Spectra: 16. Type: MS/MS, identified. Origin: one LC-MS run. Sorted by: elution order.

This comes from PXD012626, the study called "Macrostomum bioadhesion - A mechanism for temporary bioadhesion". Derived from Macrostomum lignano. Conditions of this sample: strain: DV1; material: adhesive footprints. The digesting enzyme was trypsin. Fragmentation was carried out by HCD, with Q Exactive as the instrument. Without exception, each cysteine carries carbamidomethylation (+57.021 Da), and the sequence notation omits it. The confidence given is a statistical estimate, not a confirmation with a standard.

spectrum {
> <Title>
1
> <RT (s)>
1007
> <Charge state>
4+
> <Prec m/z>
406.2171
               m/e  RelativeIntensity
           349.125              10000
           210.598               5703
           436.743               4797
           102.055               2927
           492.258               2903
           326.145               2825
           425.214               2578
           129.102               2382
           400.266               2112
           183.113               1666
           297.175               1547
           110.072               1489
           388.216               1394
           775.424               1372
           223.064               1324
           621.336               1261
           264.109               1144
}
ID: STHVPVEPSCKPRK
Confidence in the match: highly likely
Annotation: 436.74 [y7++]; 102.06 [imm E]; 492.26 [y8-H2O++]; 326.15 [b3]; 425.21 [b4]; 129.10 [y1-H2O]; 400.27 [y3]; 110.07 [imm H]; 388.22 [y6++]; 775.42 [y6]; 621.34 [b6]

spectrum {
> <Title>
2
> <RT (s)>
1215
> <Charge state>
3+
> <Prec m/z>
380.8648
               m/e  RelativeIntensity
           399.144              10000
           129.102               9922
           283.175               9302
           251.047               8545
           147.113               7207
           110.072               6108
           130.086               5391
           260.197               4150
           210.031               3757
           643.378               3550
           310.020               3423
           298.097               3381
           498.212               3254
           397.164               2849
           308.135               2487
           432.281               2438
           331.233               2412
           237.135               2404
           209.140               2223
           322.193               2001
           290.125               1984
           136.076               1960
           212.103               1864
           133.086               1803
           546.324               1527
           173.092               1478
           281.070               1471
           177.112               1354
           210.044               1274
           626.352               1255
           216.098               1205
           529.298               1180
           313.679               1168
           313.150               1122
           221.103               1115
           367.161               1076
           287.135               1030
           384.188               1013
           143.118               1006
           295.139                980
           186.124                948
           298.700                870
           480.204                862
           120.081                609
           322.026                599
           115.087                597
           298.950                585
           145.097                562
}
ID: TCHVPNTALK
Confidence in the match: almost certain
Annotation: 399.14 [b3]; 129.10 [y1-H2O]; 147.11 [y1]; 110.07 [imm H]; 130.09 [y1-NH3]; 260.20 [y2]; 643.38 [y6]; 298.10 [internal CH]; 498.21 [b4]; 397.16 [b7-NH3++]; 432.28 [y4]; 331.23 [y3]; 237.14 [internal HV]; 209.14 [internal HV-CO]; 322.19 [y6++]; 212.10 [internal PN]; 546.32 [y5]; 173.09 [internal TA]; 626.35 [y6-NH3]; 216.10 [internal NT]; 529.30 [y5-NH3]; 313.68 [y6-NH3++]; 313.15 [internal PNT]; 287.14 [internal NTA]; 384.19 [internal PNTA]; 295.14 [internal PNT-H2O]; 480.20 [b4-H2O]; 145.10 [internal TA-CO]

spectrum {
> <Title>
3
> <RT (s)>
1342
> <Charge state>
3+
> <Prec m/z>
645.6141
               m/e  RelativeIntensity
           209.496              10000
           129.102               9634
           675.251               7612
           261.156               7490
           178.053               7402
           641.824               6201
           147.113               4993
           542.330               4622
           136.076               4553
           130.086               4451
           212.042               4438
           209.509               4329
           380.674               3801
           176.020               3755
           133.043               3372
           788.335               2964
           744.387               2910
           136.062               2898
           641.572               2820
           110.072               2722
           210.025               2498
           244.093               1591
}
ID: GGRCEDINECDSPALNK
Confidence in the match: highly likely
Annotation: 129.10 [y1-H2O]; 675.25 [b6]; 261.16 [y2]; 147.11 [y1]; 542.33 [y5]; 130.09 [y1-NH3]; 133.04 [imm C(cam)]; 788.34 [b7]; 744.39 [y7]

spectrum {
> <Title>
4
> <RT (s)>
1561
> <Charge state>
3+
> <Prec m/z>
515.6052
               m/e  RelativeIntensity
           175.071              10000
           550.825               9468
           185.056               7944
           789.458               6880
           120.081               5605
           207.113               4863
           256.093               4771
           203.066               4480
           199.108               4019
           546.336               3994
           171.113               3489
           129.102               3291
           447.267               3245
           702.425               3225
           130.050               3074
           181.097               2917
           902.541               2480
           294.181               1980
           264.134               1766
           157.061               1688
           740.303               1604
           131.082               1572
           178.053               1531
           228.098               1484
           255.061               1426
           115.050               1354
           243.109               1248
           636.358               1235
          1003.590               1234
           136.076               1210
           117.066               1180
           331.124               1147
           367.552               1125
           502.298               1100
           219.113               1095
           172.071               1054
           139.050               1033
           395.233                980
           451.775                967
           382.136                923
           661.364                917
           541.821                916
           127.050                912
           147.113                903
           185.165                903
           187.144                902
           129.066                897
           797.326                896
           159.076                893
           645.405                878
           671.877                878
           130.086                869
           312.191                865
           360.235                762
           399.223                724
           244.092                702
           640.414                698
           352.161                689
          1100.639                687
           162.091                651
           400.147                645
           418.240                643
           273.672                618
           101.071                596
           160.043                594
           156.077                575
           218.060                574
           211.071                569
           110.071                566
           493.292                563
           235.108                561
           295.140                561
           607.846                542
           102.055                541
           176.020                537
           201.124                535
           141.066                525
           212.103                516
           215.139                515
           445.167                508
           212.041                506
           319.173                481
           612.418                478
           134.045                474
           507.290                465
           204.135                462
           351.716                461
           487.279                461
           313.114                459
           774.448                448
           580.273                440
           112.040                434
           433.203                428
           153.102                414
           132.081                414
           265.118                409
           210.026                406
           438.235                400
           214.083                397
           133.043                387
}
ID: DSAGNPTLSGVVSGRK
Confidence in the match: almost certain
Annotation: 175.07 [a2]; 550.83 [y11++]; 185.06 [b2-H2O]; 789.46 [y8]; 256.09 [b3-H2O]; 203.07 [b2]; 199.11 [internal PT]; 546.34 [y5]; 171.11 [internal PT-CO]; 129.10 [y1-H2O]; 447.27 [y4]; 702.43 [y7]; 181.10 [internal PT-H2O]; 902.54 [y9]; 294.18 [internal PTL-H2O]; 131.08 [internal SA-CO]; 243.11 [internal AGN]; 636.36 [y13++]; 1003.59 [y10]; 331.12 [b4]; 502.30 [y10++]; 172.07 [internal GN]; 395.23 [y8++]; 451.78 [y9++]; 541.82 [y11-H2O++]; 147.11 [y1]; 187.14 [internal TL-CO]; 129.07 [internal AG]; 159.08 [internal SA]; 645.41 [y6]; 671.88 [y14++]; 130.09 [y1-NH3]; 312.19 [internal PTL]; 360.24 [y3]; 399.22 [internal PTLS]; 1100.64 [y11]; 273.67 [y5++]; 101.07 [internal AG-CO]; 493.29 [y10-H2O++]; 607.85 [y12++]; 201.12 [internal LS]; 141.07 [internal SA-H2O]; 212.10 [internal NP]; 215.14 [internal TL]; 445.17 [b5]; 351.72 [y7++]; 313.11 [b4-H2O]

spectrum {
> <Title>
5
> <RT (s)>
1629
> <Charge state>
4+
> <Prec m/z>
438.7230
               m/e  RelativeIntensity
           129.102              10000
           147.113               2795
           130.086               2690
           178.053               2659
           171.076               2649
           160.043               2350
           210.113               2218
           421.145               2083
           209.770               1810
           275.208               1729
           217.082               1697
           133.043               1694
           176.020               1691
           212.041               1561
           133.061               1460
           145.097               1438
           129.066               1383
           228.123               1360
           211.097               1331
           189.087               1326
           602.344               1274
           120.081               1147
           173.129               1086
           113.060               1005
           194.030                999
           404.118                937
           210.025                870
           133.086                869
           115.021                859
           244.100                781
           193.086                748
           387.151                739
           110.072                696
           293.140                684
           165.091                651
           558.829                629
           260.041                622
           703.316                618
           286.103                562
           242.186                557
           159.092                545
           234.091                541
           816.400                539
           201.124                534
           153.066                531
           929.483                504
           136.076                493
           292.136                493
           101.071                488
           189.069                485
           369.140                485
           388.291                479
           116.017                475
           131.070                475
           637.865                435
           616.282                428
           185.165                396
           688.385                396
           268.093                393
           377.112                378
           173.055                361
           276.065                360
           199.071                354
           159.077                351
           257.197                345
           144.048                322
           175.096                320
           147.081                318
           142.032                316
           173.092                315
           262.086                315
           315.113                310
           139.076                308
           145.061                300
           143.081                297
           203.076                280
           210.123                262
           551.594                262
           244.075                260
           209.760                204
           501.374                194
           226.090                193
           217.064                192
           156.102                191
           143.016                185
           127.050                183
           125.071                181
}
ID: TDCTASGWRTDIIKK
Confidence in the match: almost certain
Annotation: 129.10 [y1-H2O]; 147.11 [y1]; 130.09 [y1-NH3]; 275.21 [y2]; 217.08 [b2]; 133.04 [imm C(cam)]; 189.09 [a2]; 602.34 [y10++]; 558.83 [y9++]; 159.09 [imm W]; 388.29 [y3]; 637.87 [y11++]; 688.39 [y12++]; 377.11 [b3]; 199.07 [b2-H2O]; 257.20 [y2-H2O]; 501.37 [y4]

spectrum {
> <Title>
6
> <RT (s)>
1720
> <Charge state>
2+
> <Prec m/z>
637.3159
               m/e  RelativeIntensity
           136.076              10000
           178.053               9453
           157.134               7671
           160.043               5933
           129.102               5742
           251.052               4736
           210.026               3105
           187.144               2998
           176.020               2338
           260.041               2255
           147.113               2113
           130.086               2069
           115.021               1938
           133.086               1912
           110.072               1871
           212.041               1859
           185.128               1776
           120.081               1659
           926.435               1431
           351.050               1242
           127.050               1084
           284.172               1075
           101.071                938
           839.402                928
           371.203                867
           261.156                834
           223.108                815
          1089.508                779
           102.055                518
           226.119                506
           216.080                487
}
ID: AIYSSFYASHK
Confidence in the match: almost certain
Annotation: 136.08 [imm Y]; 157.13 [a2]; 129.10 [y1-H2O]; 147.11 [y1]; 130.09 [y1-NH3]; 110.07 [imm H]; 185.13 [b2]; 120.08 [imm F]; 926.44 [y8]; 284.17 [y2]; 839.40 [y7]; 371.20 [y3]; 1089.51 [y9]

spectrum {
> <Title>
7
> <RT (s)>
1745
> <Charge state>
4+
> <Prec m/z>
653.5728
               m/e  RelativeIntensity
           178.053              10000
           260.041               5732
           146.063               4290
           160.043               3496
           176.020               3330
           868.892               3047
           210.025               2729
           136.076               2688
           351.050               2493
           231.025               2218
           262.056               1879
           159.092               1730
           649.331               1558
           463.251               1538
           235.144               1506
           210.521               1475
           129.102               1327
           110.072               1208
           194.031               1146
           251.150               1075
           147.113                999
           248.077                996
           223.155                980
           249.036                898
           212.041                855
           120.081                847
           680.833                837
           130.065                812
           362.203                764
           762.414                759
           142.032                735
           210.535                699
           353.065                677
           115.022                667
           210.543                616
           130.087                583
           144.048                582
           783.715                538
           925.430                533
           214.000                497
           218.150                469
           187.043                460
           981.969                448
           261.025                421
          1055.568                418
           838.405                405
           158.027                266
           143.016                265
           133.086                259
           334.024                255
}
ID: VYTQRVNSRNQCDDILWTGSAK
Confidence in the match: highly likely
Annotation: 868.89 [b14++]; 136.08 [imm Y]; 159.09 [imm W]; 649.33 [y6]; 463.25 [y5]; 235.14 [a2]; 129.10 [y1-H2O]; 147.11 [y1]; 362.20 [y4]; 762.41 [y7]; 130.09 [y1-NH3]; 783.72 [y20+++]; 925.43 [b15++]; 218.15 [y2]; 981.97 [b16++]

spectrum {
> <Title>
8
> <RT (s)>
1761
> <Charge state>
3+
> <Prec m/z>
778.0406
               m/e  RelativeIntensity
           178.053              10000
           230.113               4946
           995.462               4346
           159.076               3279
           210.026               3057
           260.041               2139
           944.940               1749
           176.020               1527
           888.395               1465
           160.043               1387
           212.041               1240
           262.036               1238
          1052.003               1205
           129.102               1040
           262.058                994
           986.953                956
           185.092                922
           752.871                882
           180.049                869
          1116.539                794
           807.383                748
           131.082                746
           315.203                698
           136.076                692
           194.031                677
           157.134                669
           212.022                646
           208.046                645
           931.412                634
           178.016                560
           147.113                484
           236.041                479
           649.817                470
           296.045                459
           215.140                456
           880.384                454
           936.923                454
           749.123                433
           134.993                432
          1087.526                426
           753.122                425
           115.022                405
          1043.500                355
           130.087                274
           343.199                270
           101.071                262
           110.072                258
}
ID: TGAITLNNCRQACWRYGYK
Confidence in the match: highly likely
Annotation: 230.11 [b3]; 995.46 [y15++]; 159.08 [b2]; 944.94 [y14++]; 888.40 [y13++]; 1052.00 [y16++]; 129.10 [y1-H2O]; 986.95 [y15-NH3++]; 131.08 [a2]; 315.20 [a4]; 136.08 [imm Y]; 147.11 [y1]; 1087.53 [y17++]; 1043.50 [y16-NH3++]; 130.09 [y1-NH3]; 343.20 [b4]; 101.07 [imm Q]

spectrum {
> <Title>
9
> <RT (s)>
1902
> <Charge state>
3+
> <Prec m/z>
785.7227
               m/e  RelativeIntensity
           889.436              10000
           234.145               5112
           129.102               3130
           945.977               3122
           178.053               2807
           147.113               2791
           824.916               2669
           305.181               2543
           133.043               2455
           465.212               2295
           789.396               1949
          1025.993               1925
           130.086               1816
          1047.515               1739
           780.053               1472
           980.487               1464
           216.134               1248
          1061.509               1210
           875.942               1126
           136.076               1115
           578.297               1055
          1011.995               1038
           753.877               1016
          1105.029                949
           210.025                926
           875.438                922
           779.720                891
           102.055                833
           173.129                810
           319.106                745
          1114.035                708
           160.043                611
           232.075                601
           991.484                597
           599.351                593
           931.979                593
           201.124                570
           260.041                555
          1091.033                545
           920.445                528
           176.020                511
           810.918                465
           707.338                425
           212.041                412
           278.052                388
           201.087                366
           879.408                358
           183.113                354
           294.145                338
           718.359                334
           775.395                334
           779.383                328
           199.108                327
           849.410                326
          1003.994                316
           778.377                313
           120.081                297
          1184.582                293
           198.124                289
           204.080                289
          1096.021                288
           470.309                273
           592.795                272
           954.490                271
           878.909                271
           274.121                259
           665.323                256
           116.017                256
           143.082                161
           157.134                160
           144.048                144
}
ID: SLIREARCQSYAAAAEICASK
Confidence in the match: almost certain
Annotation: 889.44 [b16++]; 234.15 [y2]; 129.10 [y1-H2O]; 945.98 [b17++]; 147.11 [y1]; 824.92 [b15++]; 305.18 [y3]; 133.04 [imm C(cam)]; 465.21 [y4]; 789.40 [b14++]; 1025.99 [b18++]; 130.09 [y1-NH3]; 780.05 [precursor-NH3+++]; 216.13 [y2-H2O]; 1061.51 [b19++]; 136.08 [imm Y]; 578.30 [y5]; 753.88 [b13++]; 1105.03 [b20++]; 779.72 [precursor-H2O+++]; 102.06 [imm E]; 173.13 [a2]; 319.11 [internal CAS]; 232.08 [internal CA]; 991.48 [y10]; 599.35 [b5]; 201.12 [b2]; 920.45 [y9]; 707.34 [y6]; 201.09 [internal EA]; 879.41 [y16++ 13C]; 183.11 [b2-H2O]; 718.36 [b12++]; 849.41 [y8]; 778.38 [y7]; 1184.58 [b10-NH3]; 204.08 [internal CA-CO]; 1096.02 [b20-H2O++]; 470.31 [b4]; 592.80 [b10-NH3++]; 878.91 [y16++]; 274.12 [internal IC]; 143.08 [internal AA]

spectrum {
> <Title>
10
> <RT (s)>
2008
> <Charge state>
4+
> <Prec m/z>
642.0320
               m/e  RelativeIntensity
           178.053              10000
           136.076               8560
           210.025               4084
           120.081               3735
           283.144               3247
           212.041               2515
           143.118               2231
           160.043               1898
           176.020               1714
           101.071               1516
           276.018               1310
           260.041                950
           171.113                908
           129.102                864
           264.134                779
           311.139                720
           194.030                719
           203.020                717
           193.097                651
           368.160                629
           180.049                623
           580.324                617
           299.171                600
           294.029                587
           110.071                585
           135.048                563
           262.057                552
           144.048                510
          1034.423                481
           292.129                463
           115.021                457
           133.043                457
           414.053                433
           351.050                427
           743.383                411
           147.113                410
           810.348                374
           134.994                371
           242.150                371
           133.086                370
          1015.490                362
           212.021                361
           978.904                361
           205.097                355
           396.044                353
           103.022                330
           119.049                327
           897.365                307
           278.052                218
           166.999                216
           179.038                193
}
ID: YFGLQYSSHCFCGNTYGRYGK
Confidence in the match: highly likely
Annotation: 136.08 [imm Y]; 120.08 [imm F]; 283.14 [a2]; 101.07 [imm Q]; 129.10 [y1-H2O]; 311.14 [b2]; 368.16 [b3]; 580.32 [y5]; 299.17 [internal GLQ]; 110.07 [imm H]; 1034.42 [y17-NH3++]; 133.04 [imm C(cam)]; 743.38 [y6]; 147.11 [y1]; 810.35 [y13++]; 1015.49 [y9]; 978.90 [y16++]; 897.37 [y15++]

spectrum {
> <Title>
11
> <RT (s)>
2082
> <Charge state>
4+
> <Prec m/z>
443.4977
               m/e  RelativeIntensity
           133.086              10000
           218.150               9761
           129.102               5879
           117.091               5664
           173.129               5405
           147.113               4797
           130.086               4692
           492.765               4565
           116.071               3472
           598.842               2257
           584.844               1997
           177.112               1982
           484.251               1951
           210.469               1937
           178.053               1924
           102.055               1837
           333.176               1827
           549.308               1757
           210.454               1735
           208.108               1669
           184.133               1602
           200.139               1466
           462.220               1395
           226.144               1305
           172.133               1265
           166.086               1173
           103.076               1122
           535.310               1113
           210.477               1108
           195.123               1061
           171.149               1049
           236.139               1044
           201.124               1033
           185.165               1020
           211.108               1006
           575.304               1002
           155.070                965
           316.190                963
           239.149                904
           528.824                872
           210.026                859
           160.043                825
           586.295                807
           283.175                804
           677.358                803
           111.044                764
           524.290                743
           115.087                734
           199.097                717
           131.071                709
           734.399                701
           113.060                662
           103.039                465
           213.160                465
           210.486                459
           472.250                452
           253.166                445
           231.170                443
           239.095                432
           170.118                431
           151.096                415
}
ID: SLRDNELRIVLEDAK
Confidence in the match: almost certain
Annotation: 218.15 [y2]; 129.10 [y1-H2O]; 173.13 [a2]; 147.11 [y1]; 130.09 [y1-NH3]; 492.77 [b8++]; 598.84 [b10++]; 484.25 [b8-NH3++]; 102.06 [imm E]; 333.18 [y3]; 549.31 [b9++]; 200.14 [y2-H2O]; 462.22 [y4]; 201.12 [b2]; 185.17 [internal IV-CO]; 575.30 [y5]; 528.82 [y9++]; 586.30 [b5]; 524.29 [y13+++]; 213.16 [internal IV]; 472.25 [b4]

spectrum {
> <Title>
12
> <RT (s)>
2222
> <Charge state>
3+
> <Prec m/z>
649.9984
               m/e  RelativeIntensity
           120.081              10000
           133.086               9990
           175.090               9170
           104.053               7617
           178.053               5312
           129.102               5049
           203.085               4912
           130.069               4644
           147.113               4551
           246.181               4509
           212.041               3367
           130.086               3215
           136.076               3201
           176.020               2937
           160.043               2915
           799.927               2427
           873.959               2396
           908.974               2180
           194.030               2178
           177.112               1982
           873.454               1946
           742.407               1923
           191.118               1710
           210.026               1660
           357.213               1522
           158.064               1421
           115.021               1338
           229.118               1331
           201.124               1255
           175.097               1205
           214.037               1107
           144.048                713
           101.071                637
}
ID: MAFDSNVLRPEDVVEVK
Confidence in the match: highly likely
Annotation: 120.08 [imm F]; 175.09 [a2]; 104.05 [imm M]; 129.10 [y1-H2O]; 203.09 [b2]; 147.11 [y1]; 246.18 [y2]; 130.09 [y1-NH3]; 799.93 [y14++]; 873.96 [y15++ 13C]; 908.97 [y16++]; 873.45 [y15++]; 742.41 [y13++]; 357.21 [y3-H2O]; 229.12 [internal VE]; 201.12 [internal VE-CO]

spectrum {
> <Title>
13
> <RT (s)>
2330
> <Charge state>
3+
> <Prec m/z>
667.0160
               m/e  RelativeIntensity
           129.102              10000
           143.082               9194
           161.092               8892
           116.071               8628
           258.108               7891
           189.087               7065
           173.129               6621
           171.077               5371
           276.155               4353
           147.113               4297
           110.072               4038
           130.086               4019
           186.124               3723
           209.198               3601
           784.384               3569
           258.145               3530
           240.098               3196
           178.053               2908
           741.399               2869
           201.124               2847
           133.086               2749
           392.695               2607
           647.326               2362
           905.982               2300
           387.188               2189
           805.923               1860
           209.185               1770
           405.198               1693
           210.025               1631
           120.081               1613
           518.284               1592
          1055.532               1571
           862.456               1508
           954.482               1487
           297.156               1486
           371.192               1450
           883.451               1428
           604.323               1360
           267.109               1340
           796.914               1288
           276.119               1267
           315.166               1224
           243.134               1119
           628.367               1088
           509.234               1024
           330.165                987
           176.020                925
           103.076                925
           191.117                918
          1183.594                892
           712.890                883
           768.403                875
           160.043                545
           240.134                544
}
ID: STSLEGKIQTAVHEIEEK
Confidence in the match: almost certain
Annotation: 129.10 [y1-H2O]; 161.09 [a2]; 258.11 [b3-H2O]; 189.09 [b2]; 173.13 [internal SL-CO]; 171.08 [b2-H2O]; 276.16 [y2]; 147.11 [y1]; 110.07 [imm H]; 130.09 [y1-NH3]; 186.12 [internal GK]; 784.38 [y6]; 258.15 [y2-H2O]; 741.40 [y13++]; 201.12 [internal SL]; 392.70 [y6++]; 647.33 [y5]; 905.98 [y16++]; 387.19 [y3-H2O]; 805.92 [y14++]; 405.20 [y3]; 518.28 [y4]; 1055.53 [y9]; 954.48 [y8]; 297.16 [internal EGK-H2O]; 371.19 [b4-H2O]; 883.45 [y7]; 604.32 [y16+++]; 267.11 [internal HE]; 796.91 [y14-H2O++]; 276.12 [b3]; 315.17 [internal EGK]; 243.13 [internal LE]; 509.23 [internal HEIE]; 330.17 [internal SLE]; 1183.59 [y10]; 712.89 [y12++]

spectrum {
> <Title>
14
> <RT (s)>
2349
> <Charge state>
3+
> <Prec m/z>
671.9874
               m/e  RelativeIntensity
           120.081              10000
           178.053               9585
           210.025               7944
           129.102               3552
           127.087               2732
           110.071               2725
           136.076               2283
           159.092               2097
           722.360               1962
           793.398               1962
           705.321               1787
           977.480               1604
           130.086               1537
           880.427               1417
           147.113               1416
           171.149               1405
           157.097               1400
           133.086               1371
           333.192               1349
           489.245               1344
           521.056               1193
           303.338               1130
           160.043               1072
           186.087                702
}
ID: KNEFGEFANPSAFGNAWK
Confidence in the match: highly likely
Annotation: 120.08 [imm F]; 129.10 [y1-H2O]; 159.09 [imm W]; 722.36 [y6]; 793.40 [y7]; 705.32 [b6]; 977.48 [y9]; 130.09 [y1-NH3]; 880.43 [y8]; 147.11 [y1]; 333.19 [y2]; 489.25 [y9++]; 186.09 [internal AN]

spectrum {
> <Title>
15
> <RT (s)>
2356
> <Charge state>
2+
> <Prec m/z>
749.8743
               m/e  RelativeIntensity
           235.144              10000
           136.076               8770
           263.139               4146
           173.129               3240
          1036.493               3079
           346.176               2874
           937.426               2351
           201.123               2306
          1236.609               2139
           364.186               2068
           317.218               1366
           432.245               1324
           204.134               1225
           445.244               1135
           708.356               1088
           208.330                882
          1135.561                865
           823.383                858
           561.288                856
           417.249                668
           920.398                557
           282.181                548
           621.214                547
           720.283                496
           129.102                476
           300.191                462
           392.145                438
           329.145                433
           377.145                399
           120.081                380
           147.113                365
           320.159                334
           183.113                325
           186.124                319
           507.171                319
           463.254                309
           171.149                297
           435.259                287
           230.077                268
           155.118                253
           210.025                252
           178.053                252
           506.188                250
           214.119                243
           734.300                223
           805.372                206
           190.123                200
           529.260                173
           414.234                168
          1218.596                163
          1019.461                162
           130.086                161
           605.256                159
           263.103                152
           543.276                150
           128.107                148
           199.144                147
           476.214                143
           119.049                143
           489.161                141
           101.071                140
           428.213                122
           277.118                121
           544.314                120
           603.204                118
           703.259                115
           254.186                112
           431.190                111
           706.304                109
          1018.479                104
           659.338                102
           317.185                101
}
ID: YVTVVNDFEDLGK
Confidence in the match: almost certain
Annotation: 235.14 [a2]; 136.08 [imm Y]; 263.14 [b2]; 173.13 [internal VT-CO]; 1036.49 [y9]; 346.18 [b3-H2O]; 937.43 [y8]; 201.12 [internal VT]; 1236.61 [y11]; 364.19 [b3]; 317.22 [y3]; 432.25 [y4]; 204.13 [y2]; 445.24 [b4-H2O]; 708.36 [y6]; 1135.56 [y10]; 823.38 [y7]; 561.29 [y5]; 920.40 [y8-NH3]; 129.10 [y1-H2O]; 300.19 [y3-NH3]; 392.15 [internal DFE]; 329.15 [internal VND]; 377.15 [internal NDF]; 120.08 [imm F]; 147.11 [y1]; 183.11 [internal VT-H2O]; 186.12 [y2-H2O]; 507.17 [internal DFED]; 463.25 [b4]; 171.15 [internal VV-CO]; 435.26 [a4]; 230.08 [internal ND]; 506.19 [internal NDFE]; 214.12 [internal VN]; 805.37 [y7-H2O]; 414.23 [y4-H2O]; 1218.60 [y11-H2O]; 1019.46 [y9-NH3]; 130.09 [y1-NH3]; 263.10 [internal DF]; 543.28 [y5-H2O]; 199.14 [internal VV]; 476.21 [internal VNDF]; 428.21 [internal VVND]; 277.12 [internal FE]; 544.31 [b5-H2O]; 1018.48 [y9-H2O]; 659.34 [b6-NH3]

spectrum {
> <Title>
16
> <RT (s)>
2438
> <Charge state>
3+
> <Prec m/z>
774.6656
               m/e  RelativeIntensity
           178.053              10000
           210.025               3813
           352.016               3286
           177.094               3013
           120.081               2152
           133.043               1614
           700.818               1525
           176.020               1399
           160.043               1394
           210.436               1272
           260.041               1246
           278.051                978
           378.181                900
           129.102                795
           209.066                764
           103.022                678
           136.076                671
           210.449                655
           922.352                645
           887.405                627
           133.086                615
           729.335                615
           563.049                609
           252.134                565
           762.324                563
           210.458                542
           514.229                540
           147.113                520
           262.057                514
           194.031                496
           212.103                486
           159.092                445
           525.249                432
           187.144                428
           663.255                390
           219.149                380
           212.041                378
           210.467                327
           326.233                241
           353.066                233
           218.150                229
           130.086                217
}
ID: NPGYACVCPPGFDGTGFFCAK
Confidence in the match: almost certain
Annotation: 120.08 [imm F]; 133.04 [imm C(cam)]; 700.82 [y13++]; 378.18 [y3]; 129.10 [y1-H2O]; 136.08 [imm Y]; 922.35 [b8]; 887.41 [y8]; 729.34 [y6]; 252.13 [internal PPG]; 762.32 [b7]; 514.23 [internal PPGFD]; 147.11 [y1]; 212.10 [b2]; 525.25 [y4]; 663.26 [b6]; 218.15 [y2]; 130.09 [y1-NH3]